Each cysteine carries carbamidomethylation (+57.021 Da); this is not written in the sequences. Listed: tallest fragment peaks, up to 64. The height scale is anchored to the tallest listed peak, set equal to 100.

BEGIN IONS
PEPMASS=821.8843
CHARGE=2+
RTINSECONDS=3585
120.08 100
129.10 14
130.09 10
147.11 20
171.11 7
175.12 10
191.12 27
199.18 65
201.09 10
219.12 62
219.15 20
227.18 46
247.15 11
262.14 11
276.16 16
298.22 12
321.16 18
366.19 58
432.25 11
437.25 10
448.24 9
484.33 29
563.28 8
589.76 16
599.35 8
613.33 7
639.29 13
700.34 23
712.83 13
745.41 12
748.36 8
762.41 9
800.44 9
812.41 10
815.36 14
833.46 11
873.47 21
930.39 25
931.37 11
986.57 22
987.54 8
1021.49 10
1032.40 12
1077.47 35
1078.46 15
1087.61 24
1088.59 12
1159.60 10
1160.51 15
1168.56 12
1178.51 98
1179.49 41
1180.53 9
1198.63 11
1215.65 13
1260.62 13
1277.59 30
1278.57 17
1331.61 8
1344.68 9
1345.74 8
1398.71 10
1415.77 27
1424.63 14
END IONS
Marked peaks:
147.11,y1 +K
262.14,y2 +D
448.24,y4 +SV
563.28,y5 +D
700.34,y6 +H
815.36,y7 +D
930.39,y8 +D
1077.47,y9 +F
1178.51,y10 +T
589.76,y10^2
1277.59,y11 +V
639.29,y11^2
1424.63,y12 +F
712.83,y12^2
748.36,y13^2 +A
219.12,b2 +FA
366.19,b3 +F
129.10,y1-H2O
130.09,y1-NH3
1160.51,y10-H2O
191.12,a2
247.15,int. FV
120.08,Imm-F
Likeliest peptide: FAFVTFDDHDSVDK
Confidence: 99%
Modified residues: none | Elemental formula: C75H103N17O25 | Calculated mass: 1641.7311 Da | Precursor mass error: +14.0 ppm | Explained intensity: 50% | Backbone bonds with an ion: 12 of 13 | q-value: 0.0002 | Termini: one end was not made by the enzyme | Order not fixed by the main ion series: S11-V12

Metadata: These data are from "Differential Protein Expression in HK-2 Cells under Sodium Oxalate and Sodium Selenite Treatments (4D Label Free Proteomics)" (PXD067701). Species sampled: Homo sapiens. The proteins had been digested by trypsin. Instrument and fragmentation method: Q Exactive, HCD.